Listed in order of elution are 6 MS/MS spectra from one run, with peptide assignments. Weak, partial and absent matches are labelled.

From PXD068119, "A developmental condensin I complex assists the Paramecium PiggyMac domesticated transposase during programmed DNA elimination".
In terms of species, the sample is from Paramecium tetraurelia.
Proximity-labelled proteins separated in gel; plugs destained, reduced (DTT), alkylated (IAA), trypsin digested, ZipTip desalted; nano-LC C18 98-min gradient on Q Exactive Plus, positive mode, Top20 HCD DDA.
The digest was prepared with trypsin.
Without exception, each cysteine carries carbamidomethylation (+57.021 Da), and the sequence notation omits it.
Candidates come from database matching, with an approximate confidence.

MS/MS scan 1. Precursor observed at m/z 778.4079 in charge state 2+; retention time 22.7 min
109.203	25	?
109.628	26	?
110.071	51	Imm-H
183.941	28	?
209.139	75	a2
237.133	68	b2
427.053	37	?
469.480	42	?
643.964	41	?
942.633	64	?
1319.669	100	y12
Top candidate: HVITSTENNINSVK, probability 0.60; none of these, probability 0.40

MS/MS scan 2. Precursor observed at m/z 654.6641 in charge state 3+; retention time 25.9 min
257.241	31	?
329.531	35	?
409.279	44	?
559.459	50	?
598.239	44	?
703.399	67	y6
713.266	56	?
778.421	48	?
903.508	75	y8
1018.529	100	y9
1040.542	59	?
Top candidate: QTQSQNEKDSIQVDTLK, probability 0.60; none of these, probability 0.40

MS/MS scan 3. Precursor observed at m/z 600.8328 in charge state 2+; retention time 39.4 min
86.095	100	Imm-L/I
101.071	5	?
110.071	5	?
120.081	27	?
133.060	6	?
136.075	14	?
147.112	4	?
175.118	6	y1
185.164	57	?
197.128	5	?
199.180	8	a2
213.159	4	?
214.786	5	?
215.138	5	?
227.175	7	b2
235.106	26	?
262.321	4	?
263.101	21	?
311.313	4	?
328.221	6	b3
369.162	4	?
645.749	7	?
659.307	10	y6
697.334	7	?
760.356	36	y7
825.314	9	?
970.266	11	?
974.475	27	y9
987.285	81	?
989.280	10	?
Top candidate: LLTITGPNSER, probability 0.85; none of these, probability 0.15

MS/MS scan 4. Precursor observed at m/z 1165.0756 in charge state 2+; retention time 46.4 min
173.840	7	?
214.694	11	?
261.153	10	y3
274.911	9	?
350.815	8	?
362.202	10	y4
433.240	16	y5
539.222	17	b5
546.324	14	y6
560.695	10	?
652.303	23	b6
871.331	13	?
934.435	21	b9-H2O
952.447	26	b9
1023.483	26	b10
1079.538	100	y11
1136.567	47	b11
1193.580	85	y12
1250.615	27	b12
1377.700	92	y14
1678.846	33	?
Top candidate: AHDSQINSVAINPSGEYIATGGK, probability 0.90

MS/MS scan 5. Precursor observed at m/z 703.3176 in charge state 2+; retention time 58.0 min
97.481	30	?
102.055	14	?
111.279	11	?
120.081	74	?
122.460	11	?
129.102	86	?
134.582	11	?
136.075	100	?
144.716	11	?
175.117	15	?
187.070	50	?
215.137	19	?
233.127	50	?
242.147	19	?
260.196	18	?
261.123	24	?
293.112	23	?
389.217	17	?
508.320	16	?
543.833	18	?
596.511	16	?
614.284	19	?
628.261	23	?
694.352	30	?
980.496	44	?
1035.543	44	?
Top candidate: unidentified

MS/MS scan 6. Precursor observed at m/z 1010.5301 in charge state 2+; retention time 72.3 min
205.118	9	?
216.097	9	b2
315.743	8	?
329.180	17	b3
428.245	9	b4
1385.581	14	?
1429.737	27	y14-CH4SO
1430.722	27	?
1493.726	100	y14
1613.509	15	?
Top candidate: NTIVVPEM(ox)VGSIVGVYNGR, probability 0.60; none of these, probability 0.40